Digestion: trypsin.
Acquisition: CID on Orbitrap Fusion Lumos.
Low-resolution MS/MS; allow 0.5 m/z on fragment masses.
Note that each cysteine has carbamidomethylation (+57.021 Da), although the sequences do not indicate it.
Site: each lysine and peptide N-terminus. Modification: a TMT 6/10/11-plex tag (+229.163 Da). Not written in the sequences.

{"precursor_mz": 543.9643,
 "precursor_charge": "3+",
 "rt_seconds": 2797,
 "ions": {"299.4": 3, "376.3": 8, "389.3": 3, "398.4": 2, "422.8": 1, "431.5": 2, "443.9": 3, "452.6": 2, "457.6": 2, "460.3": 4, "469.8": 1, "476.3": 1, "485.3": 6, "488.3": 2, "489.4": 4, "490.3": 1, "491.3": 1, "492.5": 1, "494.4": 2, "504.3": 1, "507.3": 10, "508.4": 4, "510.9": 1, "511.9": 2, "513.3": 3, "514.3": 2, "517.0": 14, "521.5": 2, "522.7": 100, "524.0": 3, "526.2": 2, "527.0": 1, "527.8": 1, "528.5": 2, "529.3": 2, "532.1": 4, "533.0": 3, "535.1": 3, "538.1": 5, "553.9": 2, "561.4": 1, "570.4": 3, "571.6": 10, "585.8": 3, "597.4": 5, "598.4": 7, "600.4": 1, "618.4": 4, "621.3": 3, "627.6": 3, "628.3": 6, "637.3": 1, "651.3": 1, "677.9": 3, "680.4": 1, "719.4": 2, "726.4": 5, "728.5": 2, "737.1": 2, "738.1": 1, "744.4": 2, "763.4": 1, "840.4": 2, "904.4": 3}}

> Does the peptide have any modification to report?
Yes. Mods: oxidation on M7.

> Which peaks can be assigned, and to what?
389.3: y(3), 460.3: y(4), 597.4: y(5), 904.4: y(7), 452.6: y(7)^2+, 517.0: y(8)^2+, 485.3: b(3), 598.4: b(4), 726.4: b(5), 585.8: b(8)^2+, 621.3: b(9)^2+, 677.9: b(10)^2+

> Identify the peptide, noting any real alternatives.
IAALQCM[Oxidation]HALTR (99%)